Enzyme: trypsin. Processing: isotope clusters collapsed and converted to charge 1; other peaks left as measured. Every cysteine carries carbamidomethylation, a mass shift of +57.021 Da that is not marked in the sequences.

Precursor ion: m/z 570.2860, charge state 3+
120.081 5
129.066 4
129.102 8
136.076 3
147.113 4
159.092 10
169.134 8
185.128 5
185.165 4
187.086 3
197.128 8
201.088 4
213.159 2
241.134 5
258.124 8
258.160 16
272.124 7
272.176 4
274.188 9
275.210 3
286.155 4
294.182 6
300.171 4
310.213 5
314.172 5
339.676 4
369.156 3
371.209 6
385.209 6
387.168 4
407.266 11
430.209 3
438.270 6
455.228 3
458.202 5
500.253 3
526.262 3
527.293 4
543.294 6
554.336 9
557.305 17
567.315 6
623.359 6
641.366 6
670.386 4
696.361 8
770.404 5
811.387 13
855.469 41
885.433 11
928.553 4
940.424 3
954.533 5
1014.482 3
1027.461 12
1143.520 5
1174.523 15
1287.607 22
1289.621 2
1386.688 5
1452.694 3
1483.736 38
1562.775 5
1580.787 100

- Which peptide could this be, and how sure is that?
  - GAPPVLFSEDEEYKK - 99%

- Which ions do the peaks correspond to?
  * 120.081 = immonium F
* 129.066 = b2
* 129.102 = y1-H2O
* 136.076 = immonium Y
* 147.113 = y1
* 169.134 = PV-CO internal
* 185.165 = VL-CO internal
* 197.128 = PV internal
* 213.159 = VL internal
* 275.210 = y2
* 294.182 = PPV internal
* 310.213 = PVL internal
* 339.676 = y5-H2O++
* 407.266 = PPVL internal
* 438.270 = y3
* 554.336 = PPVLF internal
* 567.315 = y4
* 641.366 = PPVLFS internal
* 696.361 = y5
* 811.387 = y6
* 940.424 = y7
* 1027.461 = y8
* 1174.523 = y9
* 1287.607 = y10
* 1386.688 = y11
* 1483.736 = y12
* 1562.775 = y13-H2O
* 1580.787 = y13

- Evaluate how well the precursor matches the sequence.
  Computed m/z 570.2858, giving +0.4 ppm error.

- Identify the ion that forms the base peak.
  m/z 1580.787 is due to y13, that is, the last 13 residues (PPVLFSEDEEYKK), charge 1+.

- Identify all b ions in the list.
  b2.

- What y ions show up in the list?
  y1, y2, y3, y4, y5, y6, y7, y8, y9, y10, y11, y12 and y13.